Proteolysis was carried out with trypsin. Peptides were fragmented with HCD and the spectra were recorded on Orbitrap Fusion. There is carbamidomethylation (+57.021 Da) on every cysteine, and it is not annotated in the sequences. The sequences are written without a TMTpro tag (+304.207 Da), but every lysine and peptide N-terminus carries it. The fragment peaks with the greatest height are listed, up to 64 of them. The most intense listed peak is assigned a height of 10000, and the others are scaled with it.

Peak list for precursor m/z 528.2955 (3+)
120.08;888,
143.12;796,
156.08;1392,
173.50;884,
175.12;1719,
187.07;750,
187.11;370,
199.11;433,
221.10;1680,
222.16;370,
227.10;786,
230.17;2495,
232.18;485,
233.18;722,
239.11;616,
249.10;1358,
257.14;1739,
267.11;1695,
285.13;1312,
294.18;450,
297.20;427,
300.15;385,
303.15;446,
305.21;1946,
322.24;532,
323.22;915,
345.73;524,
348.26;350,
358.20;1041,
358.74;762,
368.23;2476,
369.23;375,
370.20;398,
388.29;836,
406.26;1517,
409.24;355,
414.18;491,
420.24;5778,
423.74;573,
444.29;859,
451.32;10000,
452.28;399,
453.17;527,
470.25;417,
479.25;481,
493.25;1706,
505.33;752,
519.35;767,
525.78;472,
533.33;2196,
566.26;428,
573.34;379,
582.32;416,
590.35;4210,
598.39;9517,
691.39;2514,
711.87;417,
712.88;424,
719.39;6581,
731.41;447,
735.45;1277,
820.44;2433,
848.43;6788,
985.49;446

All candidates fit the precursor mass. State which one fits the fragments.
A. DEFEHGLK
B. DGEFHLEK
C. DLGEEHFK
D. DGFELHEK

C

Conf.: very high, 99%
Peaks accounted for: imm. F at 120.08, int(GE) at 187.07, int(EH-CO) at 239.11, int(EH-H2O) at 249.10, int(HF-CO) at 257.14, int(EH) at 267.11, int(HF) at 285.13, int(LGE) at 300.15, whole tag at 305.21, y3^2 at 368.23, int(EHF) at 414.18, b1 at 420.24, y4-H2O^2 at 423.74, y1 at 451.32, int(GEEH) at 453.17, b6^2 at 493.25, a2 at 505.33, y6^2 at 525.78, b2 at 533.33, y7^2 at 582.32, b3 at 590.35, y2 at 598.39, a4 at 691.39, b4 at 719.39, y3 at 735.45, a5 at 820.44, b5 at 848.43, b6 at 985.49